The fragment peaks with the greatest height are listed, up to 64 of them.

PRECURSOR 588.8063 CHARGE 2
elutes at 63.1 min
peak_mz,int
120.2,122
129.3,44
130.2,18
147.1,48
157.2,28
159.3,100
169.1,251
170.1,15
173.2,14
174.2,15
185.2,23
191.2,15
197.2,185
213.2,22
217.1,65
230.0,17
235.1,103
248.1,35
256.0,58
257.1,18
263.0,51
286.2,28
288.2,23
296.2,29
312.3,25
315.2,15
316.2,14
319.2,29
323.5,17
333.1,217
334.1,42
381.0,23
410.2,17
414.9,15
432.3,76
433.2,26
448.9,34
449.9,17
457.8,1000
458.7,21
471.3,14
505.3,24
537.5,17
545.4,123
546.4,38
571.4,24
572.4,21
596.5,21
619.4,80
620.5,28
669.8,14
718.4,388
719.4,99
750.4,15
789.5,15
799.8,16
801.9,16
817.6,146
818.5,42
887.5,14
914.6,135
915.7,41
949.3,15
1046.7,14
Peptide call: FDPVVNWATK
Match probability: 0.99
Calculated mass: 1175.5975 Da; Residues the ladder does not order: F1-D2
Labelled peaks:
  147.1 y1
  159.3 Imm-W
  235.1 a2
  248.1 y2
  263.0 b2
  319.2 y3
  457.8 y8^2
  505.3 y4
  619.4 y5
  620.5 y5 13C
  718.4 y6
  719.4 y6 13C
  817.6 y7
  818.5 y7 13C
  914.6 y8
  915.7 y8 13C

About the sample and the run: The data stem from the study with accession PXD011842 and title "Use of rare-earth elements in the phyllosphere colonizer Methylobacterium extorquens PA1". The sample under study is from Methylorubrum extorquens PA1. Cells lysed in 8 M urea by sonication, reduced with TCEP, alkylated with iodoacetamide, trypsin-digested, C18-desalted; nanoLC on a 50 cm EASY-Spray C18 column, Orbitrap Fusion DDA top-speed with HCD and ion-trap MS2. Sample details: strain: PA1; material: bacterial cells; setting: in planta (Arabidopsis thaliana phyllosphere). Protein digestion was performed with trypsin. MS instrument: Orbitrap Fusion | fragmentation: HCD. MS2 resolution: low (0.5 m/z tolerance).